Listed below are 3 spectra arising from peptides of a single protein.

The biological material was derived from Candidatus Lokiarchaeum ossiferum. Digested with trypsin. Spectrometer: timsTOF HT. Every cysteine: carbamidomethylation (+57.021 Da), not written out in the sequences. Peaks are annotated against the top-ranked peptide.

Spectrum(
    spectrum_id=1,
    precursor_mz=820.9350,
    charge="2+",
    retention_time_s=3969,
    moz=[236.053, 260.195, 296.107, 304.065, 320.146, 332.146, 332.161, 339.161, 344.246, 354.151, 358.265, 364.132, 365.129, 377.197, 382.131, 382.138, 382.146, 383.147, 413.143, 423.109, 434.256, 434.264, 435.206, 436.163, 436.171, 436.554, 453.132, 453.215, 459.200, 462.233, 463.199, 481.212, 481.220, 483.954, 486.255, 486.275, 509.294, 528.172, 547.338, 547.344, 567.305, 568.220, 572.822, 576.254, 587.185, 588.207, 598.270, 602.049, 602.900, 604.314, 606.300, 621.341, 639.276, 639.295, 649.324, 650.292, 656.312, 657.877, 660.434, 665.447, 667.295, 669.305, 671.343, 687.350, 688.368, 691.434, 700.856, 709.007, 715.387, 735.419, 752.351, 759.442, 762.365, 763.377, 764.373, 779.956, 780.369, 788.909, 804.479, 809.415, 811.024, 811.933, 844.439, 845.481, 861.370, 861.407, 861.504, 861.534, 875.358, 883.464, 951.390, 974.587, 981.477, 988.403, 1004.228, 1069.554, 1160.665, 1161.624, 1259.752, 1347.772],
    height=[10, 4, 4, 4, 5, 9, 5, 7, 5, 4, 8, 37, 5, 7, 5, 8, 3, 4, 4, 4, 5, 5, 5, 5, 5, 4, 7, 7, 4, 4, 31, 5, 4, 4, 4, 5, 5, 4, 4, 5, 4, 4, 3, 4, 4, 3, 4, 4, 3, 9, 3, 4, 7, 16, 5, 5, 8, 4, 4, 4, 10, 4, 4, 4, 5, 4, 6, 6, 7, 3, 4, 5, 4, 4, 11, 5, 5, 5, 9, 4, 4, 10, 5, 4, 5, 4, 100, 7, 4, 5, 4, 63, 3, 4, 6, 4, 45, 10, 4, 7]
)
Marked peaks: y9 861.504, y10 974.587, y11 1160.665, b3-H2O 364.132, b4-H2O 463.199, a5 639.295, prec-H2O^2 811.933, b5 667.295, y8 804.479, a4 453.215, b6 780.369, y5 547.344, internal-SVWI 486.275, b4 481.212, y4 434.264, a3 354.151, y6 660.434, y2 260.195, y12 1259.752, b6-H2O 762.365, b3 382.146
Call: MYSVWIGGSILSSLK, 0.99

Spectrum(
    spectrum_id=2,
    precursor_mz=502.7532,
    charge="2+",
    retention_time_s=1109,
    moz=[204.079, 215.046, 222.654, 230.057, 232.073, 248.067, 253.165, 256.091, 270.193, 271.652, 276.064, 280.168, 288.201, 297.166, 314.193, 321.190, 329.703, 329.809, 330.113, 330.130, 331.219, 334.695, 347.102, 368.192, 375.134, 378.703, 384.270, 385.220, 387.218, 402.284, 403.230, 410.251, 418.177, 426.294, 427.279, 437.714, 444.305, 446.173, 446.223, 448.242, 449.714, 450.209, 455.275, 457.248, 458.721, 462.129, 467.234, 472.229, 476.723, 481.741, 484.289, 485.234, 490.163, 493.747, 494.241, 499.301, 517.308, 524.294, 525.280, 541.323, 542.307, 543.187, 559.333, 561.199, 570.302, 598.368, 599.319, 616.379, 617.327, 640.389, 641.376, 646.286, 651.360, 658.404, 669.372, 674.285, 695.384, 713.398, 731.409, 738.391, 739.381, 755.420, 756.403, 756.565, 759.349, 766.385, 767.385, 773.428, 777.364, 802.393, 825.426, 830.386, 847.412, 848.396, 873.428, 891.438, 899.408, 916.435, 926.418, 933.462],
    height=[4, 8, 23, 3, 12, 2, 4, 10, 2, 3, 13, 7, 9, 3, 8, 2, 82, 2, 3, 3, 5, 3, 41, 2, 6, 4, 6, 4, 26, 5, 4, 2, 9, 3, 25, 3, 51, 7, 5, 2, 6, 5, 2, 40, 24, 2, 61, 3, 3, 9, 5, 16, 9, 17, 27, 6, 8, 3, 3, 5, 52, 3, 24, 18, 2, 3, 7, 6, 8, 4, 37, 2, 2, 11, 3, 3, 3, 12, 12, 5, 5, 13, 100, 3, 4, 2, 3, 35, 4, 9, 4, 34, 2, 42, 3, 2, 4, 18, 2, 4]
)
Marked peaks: y6-NH3 756.403, y5^2 329.703, y7^2 467.234, y4-NH3 542.307, y3 444.305, b3 347.102, y5-NH3 641.376, y6 773.428, b7 830.386, prec-NH3^2 494.241, y6^2 387.218, y3-NH3 427.279, y7-NH3^2 458.721, y4 559.333, b5 561.199, y7-NH3 916.435, prec-H2O^2 493.747, y6-H2O 755.420, internal-CD 276.064, b2 232.073, y5 658.404, a4 418.177, internal-CDVD 490.163, a7 802.393, y2-NH3 314.193, b4 446.173, y4^2 280.168, internal-CDV 375.134, y4-H2O 541.323, y2 331.219, internal-VDLR 484.289, y5-H2O 640.389, y7 933.462, y6-NH3^2 378.703, a2 204.079, internal-DLR 385.220, y4-NH3^2 271.652, internal-DVD 330.130, b6 674.285, y3-H2O 426.294, b5-H2O 543.187, a6 646.286, internal-LR 270.193, y5-NH3^2 321.190
Call: ACDVDLRR, 0.99

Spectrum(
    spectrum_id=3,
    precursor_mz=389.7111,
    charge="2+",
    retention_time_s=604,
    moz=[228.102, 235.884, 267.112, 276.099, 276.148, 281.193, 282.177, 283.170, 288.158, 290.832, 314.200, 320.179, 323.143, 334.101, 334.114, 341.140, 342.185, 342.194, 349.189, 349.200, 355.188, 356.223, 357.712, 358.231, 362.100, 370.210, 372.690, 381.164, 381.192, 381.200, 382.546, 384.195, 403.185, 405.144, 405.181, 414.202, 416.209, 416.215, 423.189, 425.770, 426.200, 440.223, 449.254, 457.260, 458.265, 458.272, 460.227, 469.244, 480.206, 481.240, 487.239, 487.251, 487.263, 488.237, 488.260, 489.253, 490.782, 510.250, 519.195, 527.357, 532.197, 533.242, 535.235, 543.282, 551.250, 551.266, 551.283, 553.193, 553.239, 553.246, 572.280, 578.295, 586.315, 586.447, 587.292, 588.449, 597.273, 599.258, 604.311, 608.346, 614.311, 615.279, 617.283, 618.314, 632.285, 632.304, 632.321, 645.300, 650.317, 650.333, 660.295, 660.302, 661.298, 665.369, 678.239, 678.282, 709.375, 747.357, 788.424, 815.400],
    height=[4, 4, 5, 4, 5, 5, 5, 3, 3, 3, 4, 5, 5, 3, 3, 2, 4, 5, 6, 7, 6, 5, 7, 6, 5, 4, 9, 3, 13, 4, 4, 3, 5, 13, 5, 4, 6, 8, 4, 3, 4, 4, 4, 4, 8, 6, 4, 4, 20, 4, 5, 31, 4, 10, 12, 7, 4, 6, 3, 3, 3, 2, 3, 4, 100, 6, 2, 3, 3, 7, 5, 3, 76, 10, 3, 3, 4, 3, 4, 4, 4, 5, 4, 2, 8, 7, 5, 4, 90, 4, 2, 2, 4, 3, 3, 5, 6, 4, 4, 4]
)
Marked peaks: y5 551.250, y6 650.317, y6-CH4SO 586.315, y5-CH4SO 487.251, y4 480.206, internal-AGM[+15.9949]E 405.144, y4-CH4SO 416.215, prec-CH4SO^2 357.712, b6 632.304, b6-NH3 615.279, b3-H2O 281.193, b4 356.223, y3-H2O 405.181, b3-NH3 282.177, y3 423.189, a6 604.311, prec-NH3^2 381.200, internal-AGM[+15.9949] 276.099, y5-H2O 533.242
Call: KVAGM[+15.9949]EK, 0.95

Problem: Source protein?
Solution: Actin, cytoplasmic 2 (NEF87_003313, A0ABY6HUK8).

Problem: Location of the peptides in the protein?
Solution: KVAGMEK (235-241), ACDVDLRR (287-294), MYSVWIGGSILSSLK (339-353).

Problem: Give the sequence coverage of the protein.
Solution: Coverage = 30/377 residues = 8%.